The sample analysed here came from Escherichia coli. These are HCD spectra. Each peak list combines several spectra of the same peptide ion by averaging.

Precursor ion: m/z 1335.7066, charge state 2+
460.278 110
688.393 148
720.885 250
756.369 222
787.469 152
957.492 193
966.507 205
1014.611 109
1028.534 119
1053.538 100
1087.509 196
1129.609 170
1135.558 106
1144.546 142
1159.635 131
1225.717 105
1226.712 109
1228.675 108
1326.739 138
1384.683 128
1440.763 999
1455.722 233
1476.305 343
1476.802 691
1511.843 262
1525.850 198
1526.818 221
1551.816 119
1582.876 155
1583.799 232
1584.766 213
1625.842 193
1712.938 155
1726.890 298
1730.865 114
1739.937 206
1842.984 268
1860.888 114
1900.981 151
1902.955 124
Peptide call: MSKVALITGVTGQDGSYLAEFLLEK
P(correct): 0.60
Other contenders: QLLANYQSVPNNLISAIVDANRTR [0.10]
Peak annotations (best match):
720.89	b15-18^2
1226.71	y23^2
1326.74	p-18^2
1384.68	y12
1440.76	b15-18
1551.82	y14-18